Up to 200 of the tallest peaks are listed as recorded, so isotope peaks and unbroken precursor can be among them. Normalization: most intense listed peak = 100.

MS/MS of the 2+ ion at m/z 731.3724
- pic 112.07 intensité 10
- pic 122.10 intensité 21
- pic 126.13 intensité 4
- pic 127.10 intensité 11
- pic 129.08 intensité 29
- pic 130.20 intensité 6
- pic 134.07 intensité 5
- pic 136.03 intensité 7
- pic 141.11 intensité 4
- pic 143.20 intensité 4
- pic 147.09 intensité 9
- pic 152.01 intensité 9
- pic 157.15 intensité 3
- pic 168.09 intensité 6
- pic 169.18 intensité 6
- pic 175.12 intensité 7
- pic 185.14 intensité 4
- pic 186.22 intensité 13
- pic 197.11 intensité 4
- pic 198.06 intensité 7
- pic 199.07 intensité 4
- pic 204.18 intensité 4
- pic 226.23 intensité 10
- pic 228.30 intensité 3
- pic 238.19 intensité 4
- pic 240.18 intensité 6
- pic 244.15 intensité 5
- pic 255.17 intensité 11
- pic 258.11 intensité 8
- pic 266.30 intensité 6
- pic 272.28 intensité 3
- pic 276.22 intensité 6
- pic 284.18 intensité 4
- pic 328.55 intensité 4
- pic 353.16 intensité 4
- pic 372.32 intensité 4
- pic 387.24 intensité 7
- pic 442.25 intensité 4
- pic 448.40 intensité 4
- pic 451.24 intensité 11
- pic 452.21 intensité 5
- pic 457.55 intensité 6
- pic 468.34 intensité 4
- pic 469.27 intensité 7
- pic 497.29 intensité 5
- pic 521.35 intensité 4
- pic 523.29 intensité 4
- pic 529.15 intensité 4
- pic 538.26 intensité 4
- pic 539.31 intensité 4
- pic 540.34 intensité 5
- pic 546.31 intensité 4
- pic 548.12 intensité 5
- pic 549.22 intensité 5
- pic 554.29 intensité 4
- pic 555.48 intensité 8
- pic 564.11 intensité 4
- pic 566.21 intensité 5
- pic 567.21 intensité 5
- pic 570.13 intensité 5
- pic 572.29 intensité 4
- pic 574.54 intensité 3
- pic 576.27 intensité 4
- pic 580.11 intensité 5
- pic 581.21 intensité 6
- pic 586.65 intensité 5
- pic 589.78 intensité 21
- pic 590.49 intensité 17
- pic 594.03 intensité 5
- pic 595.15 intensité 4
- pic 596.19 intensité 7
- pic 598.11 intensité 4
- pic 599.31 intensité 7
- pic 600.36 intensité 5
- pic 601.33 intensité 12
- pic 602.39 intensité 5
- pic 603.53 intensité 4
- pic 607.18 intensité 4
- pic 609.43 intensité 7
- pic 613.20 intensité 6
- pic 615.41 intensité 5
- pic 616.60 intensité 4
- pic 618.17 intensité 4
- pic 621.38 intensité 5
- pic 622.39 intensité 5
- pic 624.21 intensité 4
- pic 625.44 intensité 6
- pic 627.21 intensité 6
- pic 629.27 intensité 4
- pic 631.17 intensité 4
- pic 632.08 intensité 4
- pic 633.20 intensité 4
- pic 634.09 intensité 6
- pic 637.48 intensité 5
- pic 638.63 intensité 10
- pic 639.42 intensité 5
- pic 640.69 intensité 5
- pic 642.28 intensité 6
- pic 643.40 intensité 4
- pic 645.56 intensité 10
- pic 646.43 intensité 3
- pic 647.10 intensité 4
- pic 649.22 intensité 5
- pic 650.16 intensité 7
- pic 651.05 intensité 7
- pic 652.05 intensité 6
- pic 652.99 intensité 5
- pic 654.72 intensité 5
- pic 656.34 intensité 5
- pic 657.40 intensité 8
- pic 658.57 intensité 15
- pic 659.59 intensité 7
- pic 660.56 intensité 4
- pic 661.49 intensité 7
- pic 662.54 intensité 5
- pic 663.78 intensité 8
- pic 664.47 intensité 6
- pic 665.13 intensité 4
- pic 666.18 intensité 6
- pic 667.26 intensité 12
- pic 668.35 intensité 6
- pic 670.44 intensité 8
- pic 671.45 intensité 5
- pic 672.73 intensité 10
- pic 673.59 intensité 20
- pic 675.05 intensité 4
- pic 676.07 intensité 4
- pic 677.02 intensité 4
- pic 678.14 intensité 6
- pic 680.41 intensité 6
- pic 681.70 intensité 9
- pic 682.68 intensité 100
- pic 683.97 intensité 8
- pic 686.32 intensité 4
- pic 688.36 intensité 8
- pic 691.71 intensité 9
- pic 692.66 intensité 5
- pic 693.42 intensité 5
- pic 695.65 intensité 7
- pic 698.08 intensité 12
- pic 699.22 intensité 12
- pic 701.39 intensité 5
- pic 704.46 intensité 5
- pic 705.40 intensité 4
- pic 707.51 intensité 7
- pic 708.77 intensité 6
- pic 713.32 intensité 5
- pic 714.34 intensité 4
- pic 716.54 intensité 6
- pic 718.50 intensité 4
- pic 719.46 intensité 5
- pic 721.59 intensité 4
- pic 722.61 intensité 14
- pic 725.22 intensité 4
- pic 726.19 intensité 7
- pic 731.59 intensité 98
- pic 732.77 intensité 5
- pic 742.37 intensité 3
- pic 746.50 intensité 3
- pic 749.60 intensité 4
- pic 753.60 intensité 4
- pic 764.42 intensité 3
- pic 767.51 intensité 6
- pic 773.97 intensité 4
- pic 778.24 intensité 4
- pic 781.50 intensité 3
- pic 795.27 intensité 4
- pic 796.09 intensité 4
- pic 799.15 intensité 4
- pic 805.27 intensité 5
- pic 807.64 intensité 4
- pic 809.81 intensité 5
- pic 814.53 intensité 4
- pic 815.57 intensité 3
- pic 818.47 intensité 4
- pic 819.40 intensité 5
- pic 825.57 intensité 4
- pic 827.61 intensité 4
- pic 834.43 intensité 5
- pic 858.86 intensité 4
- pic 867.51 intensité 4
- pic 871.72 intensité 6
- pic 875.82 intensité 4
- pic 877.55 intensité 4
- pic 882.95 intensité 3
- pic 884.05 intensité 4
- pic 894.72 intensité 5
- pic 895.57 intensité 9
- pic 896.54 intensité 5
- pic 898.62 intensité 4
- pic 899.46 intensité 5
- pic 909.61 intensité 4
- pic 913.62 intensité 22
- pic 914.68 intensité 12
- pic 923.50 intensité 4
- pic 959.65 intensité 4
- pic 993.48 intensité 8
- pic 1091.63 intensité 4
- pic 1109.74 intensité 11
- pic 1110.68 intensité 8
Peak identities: 147.09 y1, 276.22 y2, 601.33 y5, 913.62 y8, 1109.74 y10, 186.22 b2, 353.16 b3, 658.57 b12^2, 129.08 y1-18, 895.57 y8-18, 169.18 b2-17, 255.17 b3-98, 451.24 b5-98, 959.65 b10-98, 682.68 parent-98^2, 722.61 parent-18^2, 602.39 y5 iso1, 914.68 y8 iso1, 1110.68 y10 iso1
Proposed peptides:
#1 GKS(+79.97)PVPKSPVEEK (prob. 0.98)
Modifications: phosphorylation on S3
Elemental formula: C61H105N16O23P
Share of listed intensity explained: 22%
Bonds covered: 6 of 12
Order taken from the database: G1-K2, P4-V5, P6-S8, P9-E11

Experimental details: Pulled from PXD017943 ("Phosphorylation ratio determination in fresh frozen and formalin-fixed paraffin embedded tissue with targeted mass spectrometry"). Organism(s): Homo sapiens. Sample conditions: material: formalin-fixed paraffin-embedded brain tissue; clinical group: normal brain. Instrument = Orbitrap Fusion Lumos. Expect fragment mass errors of up to 0.5 m/z.